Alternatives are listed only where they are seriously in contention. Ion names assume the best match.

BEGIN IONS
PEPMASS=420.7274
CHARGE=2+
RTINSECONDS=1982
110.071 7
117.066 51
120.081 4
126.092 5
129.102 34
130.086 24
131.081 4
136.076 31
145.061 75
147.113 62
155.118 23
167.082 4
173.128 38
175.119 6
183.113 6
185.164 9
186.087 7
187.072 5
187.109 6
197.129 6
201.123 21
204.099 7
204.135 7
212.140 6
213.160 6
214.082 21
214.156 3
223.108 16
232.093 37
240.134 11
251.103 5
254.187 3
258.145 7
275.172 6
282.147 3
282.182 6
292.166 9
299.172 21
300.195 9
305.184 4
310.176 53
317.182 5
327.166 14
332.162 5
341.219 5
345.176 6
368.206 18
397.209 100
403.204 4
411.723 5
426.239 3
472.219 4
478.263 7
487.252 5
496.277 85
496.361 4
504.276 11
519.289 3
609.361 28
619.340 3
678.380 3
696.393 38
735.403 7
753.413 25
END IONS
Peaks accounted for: 147.113: y(1) +K; 310.176: y(2) +Y; 397.209: y(3) +S; 496.277: y(4) +V; 609.361: y(5) +L; 305.184: y(5)++; 696.393: y(6) +S; 753.413: y(7) +G; 145.061: b(2) +SG; 232.093: b(3) +S; 345.176: b(4) +L; 129.102: y(1)-H2O; 130.086: y(1)-NH3; 292.166: y(2)-H2O; 478.263: y(4)-H2O; 678.380: y(6)-H2O; 735.403: y(7)-H2O; 368.206: y(7)-H2O++; 214.082: b(3)-H2O; 327.166: b(4)-H2O; 426.239: b(5)-H2O; 117.066: a(2); 204.099: a(3); 317.182: a(4); 411.723: precursor-H2O++; 173.128: int. SL-CO; 183.113: int. SL-H2O; 185.164: int. LV-CO; 187.109: int. VS; 201.123: int. SL; 213.160: int. LV; 223.108: int. SY-CO; 240.134: int. GSL-H2O; 251.103: int. SY; 258.145: int. GSL; 282.182: int. SLV-H2O; 300.195: int. SLV; 136.076: Imm-Y
Candidate sequences:
1. SGSLVSYK	99%
PTMs: none
Backbone bonds with an ion: 7 of 7
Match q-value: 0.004
Precursor neutral mass: 839.440 Da
Termini: one end was not made by the enzyme
Order not shown by the fragments: none

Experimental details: The study's record names Homo sapiens and Mus musculus. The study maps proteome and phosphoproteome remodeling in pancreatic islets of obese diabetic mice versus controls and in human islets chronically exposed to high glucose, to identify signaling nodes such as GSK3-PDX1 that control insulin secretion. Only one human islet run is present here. SDC lysis, single-step reduction/alkylation, tryptic digestion (iST); phosphopeptides enriched with TiO2 (EasyPhos); single-run LC-MS/MS without prefractionation on Q Exactive. Sample details: material: pancreatic islets. The peptides result from digestion with trypsin. MS2 spectra: HCD, acquired on Q Exactive.